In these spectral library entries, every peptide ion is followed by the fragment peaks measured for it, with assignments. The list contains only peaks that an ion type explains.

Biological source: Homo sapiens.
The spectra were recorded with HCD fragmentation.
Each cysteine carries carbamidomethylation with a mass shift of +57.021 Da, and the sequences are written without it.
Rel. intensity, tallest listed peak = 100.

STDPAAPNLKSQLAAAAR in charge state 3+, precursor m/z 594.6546
141.101 7 internal PA-CO
143.081 10 internal AA
161.092 14 a2
169.096 11 internal PA
171.075 25 b2-H2O
189.086 9 b2
212.101 8 internal PN
213.086 7 internal DP
240.133 19 internal PAA
284.123 16 internal DPA
286.102 21 b3-H2O
304.113 9 b3
325.184 6 internal PNL
355.160 10 internal DPAA
388.228 6 y4
459.263 12 y5
493.617 30 y15³⁺
543.239 6 b6
572.348 10 y6
611.850 10 y12-NH3²⁺
620.359 100 y12²⁺
655.875 30 y13²⁺
691.396 23 y14²⁺
700.403 5 y7
739.920 79 y15²⁺
787.438 21 y8
797.434 14 y16²⁺
797.939 16 y16²⁺ iso1
915.529 11 y9
1239.703 17 y12
Match probability: 0.99

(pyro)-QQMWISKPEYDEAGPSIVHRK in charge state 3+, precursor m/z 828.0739
240.098 34 b2
371.138 50 b3
418.759 50 y7²⁺
440.271 28 y3
447.272 59 y8²⁺
529.221 57 a4
539.341 31 y4
557.218 100 b4
670.303 34 b5
799.403 81 y14²⁺
822.402 24 prec-NH3³⁺
836.512 57 y7
863.449 27 y15²⁺
893.533 67 y8
906.968 88 y16²⁺
963.506 55 y17²⁺
1056.546 22 y18²⁺
1389.617 23 b11
1597.794 23 y14
Match probability: 0.99

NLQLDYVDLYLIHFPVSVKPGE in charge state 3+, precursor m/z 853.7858
200.139 94 a2
214.155 8 internal LQ-CO
228.134 35 b2
242.150 29 internal LQ
286.176 42 internal VSV
302.134 100 y3
339.166 19 b3-NH3
356.192 59 b3
392.179 15 internal LDY
430.230 28 y4
470.262 8 internal LQLD
511.323 21 internal PVSVK
616.330 16 y6
812.451 72 y8
857.464 14 y15²⁺
906.999 20 y16²⁺
959.512 33 y9
1046.042 16 y18²⁺
1096.576 43 y10
1102.584 14 y19²⁺
1103.095 28 y19²⁺ iso1
1191.640 58 y11-H2O
1209.659 21 y11
1322.751 22 y12
1713.905 17 y15
Match probability: 0.99

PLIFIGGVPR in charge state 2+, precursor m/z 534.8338
120.082 9 F immonium
158.093 2 y1-NH3
175.119 8 y1
183.150 75 a2
199.181 3 internal LI-CO
211.145 95 b2
227.176 2 internal LI
228.134 1 internal IGG
233.165 9 internal IF-CO
255.145 21 y2-NH3
261.159 7 internal IF
272.172 7 y2
324.230 25 b3
371.239 2 y3
374.246 2 internal LIF
428.263 3 y4
443.303 6 a4
471.300 15 b4
485.284 57 y5
598.368 41 y6
745.437 100 y7
858.521 77 y8
971.607 21 y9
Match probability: 0.99

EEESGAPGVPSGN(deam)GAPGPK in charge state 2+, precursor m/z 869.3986
127.086 3 internal PG-CO
129.103 5 y1-H2O
155.081 9 internal PG
216.098 4 internal SGA
217.081 2 internal ES
226.156 4 y2-H2O
231.097 2 a2
241.081 8 b2-H2O
244.166 2 y2
254.150 8 internal PGV
259.092 8 b2
345.140 6 internal ESGA
370.125 5 b3-H2O
388.135 4 b3
398.241 21 y4
441.719 6 y10²⁺
485.199 3 internal PSGN(deam)GA
514.175 4 b5-H2O
526.298 20 y6
568.292 14 y13²⁺
575.230 3 a6
585.213 8 b6-H2O
594.802 3 y14-H2O²⁺
603.225 12 b6
641.320 3 y7
698.343 4 y8
785.375 4 y9
828.369 5 a9
838.360 3 b9-H2O
856.365 9 b9
864.419 5 y10-H2O
882.431 100 y10
981.492 5 y11
1038.521 7 y12
1117.561 5 y13-H2O
1135.574 94 y13
1206.612 3 y14
1263.630 7 y15
1350.665 5 y16
Match probability: 0.99

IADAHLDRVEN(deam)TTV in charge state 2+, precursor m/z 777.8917
110.072 34 H immonium
157.134 18 a2
185.129 23 b2
201.123 15 y2-H2O
203.103 16 internal TT
209.104 13 internal AH
219.134 43 y2
300.155 51 b3
446.735 14 b8²⁺
480.258 39 a5
508.252 48 b5
560.788 34 b10²⁺
592.800 35 y10²⁺
618.305 80 b11²⁺
621.336 18 b6
628.323 18 y11²⁺
659.821 36 b12-H2O²⁺
668.828 57 b12²⁺
685.833 18 y12²⁺
710.346 40 b13-H2O²⁺
719.351 22 b13²⁺
721.352 24 y13²⁺
768.885 28 prec-H2O²⁺
819.420 18 y7
892.465 15 b8
934.446 54 y8
991.534 13 b9
1047.532 100 y9
1120.569 17 b10
1184.592 60 y10
1235.607 37 b11
1255.630 16 y11
1336.653 16 b12
1370.653 31 y12
Match probability: 0.99